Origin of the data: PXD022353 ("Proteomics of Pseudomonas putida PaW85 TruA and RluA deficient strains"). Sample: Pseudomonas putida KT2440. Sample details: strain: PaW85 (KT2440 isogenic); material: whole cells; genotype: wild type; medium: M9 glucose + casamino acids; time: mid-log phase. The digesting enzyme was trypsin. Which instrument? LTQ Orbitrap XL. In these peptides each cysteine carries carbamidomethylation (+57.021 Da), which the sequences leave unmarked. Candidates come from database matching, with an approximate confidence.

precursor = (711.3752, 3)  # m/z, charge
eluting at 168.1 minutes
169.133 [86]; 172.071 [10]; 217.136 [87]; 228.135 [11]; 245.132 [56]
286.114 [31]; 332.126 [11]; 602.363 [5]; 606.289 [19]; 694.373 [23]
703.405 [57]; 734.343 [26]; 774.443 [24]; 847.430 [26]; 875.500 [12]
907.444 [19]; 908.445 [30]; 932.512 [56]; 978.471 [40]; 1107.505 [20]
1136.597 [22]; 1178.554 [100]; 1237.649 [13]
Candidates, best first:
- GNNITLNPATGFGTATNVTLR | fairly confident
Chemical formula: C91H150N28O31
Monoisotopic mass: 2131.1022 Da
Explained intensity: 32%
Bond coverage: 9 of 20
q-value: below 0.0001
Measured neutral mass: 2131.104 Da
Residues whose order the peaks leave open: G1-N2, I4-A9, G11-F12, N17-R21
Fragment assignments: b_2+ 172.071; b_3+ 286.114; y_5+ 602.363; y_14-H2O++ 694.373; y_6+ 703.405; y_7+ 774.443; y_8+ 875.500; y_9+ 932.512; y_11+ 1136.597; y_12+ 1237.649